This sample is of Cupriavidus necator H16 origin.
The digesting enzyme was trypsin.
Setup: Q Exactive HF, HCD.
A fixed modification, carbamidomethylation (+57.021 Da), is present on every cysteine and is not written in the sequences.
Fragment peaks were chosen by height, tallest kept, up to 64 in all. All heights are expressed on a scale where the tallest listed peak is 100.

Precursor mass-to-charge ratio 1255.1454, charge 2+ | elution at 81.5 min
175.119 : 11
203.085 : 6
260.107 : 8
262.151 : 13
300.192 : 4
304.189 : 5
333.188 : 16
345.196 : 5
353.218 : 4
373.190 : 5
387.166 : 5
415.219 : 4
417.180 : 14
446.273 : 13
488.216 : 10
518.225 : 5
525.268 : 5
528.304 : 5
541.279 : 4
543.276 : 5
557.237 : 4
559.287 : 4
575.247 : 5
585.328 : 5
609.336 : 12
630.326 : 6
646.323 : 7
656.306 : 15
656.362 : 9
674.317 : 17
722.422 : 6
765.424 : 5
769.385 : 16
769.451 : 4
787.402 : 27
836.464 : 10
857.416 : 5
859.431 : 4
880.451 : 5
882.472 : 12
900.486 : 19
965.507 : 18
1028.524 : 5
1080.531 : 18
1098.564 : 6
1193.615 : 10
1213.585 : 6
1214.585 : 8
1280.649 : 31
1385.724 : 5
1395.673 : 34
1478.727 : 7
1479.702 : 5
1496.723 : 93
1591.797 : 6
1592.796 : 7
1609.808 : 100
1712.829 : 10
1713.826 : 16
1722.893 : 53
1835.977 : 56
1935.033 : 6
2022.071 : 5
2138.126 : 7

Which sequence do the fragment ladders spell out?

Precursor (2+) at m/z 1255.1454: neutral mass 2508.276 Da.

y fragments, read from the C-terminus, starting with one water and one proton (19.018):
y1 175.119: +156.101 = R
y2 262.151: +87.032 = S
y3 333.188: +71.037 = A
y4 446.273: +113.085 = L/I
y5 609.336: +163.063 = Y
y6 722.422: +113.086 = L/I
y7 836.464: +114.042 = N
y8 965.507: +129.043 = E
y9 1080.531: +115.024 = D
y10 1193.615: +113.084 = L/I
y11 1280.649: +87.034 = S
y12 1395.673: +115.024 = D
y13 1496.723: +101.050 = T
y14 1609.808: +113.085 = L/I
y15 1722.893: +113.085 = L/I
y16 1835.977: +113.084 = L/I
y17 1935.033: +99.056 = V
y18 2022.071: +87.038 = S
Step from the last y ion to MH+: 487.21 = a gap that this step does not resolve

For the b series, read from the N-terminus and start from a proton (1.007):
b2 203.085: +202.078 = possibly A + M, or D + S, or T + T
b3 260.107: +57.022 = G
b4 373.190: +113.083 = L/I
b5 488.216: +115.026 = D
b6 575.247: +87.031 = S
b7 674.317: +99.070 = V
b8 787.402: +113.085 = L/I
b9 900.486: +113.084 = L/I

So far the sequence reads [202.078]GLDSVLLLTDSLDENLYLASR, with masses in place of the unread parts. Read L as L or I.

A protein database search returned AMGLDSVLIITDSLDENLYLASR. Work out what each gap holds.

The gap of 202.078 is AM, calculated 202.078.
Peptide mass: 2508.278 Da (calculated).

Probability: 99%
Identified fragments:
| m/z | ion |
|---|---|
| 1609.808 | y14+ |
| 1496.723 | y13+ |
| 1835.977 | y16+ |
| 1722.893 | y15+ |
| 1395.673 | y12+ |
| 1280.649 | y11+ |
| 787.402 | b8+ |
| 900.486 | b9+ |
| 965.507 | y8+ |
| 1080.531 | y9+ |
| 674.317 | b7+ |
| 769.385 | b8-H2O+ |
| 333.188 | y3+ |
| 656.306 | b7-H2O+ |
| 417.180 | internal-MGLD |
| 446.273 | y4+ |
| 262.151 | y2+ |
| 609.336 | y5+ |
| 882.472 | b9-H2O+ |
| 175.119 | y1+ |
| 488.216 | b5+ |
| 1193.615 | y10+ |
| 836.464 | y7+ |
| 260.107 | b3+ |
| 646.323 | a7+ |
| 1592.796 | y14-H2O+ isotope |
| 1591.797 | y14-H2O+ |
| 722.422 | y6+ |
| 1935.033 | y17+ |
| 203.085 | b2+ |
| 345.196 | a4+ |
| 1479.702 | y13-NH3+ |
| 2022.071 | y18+ |
| 575.247 | b6+ |
| 373.190 | b4+ |
| 300.192 | internal-SVL |
| 557.237 | b6-H2O+ |
| 415.219 | internal-LDSV |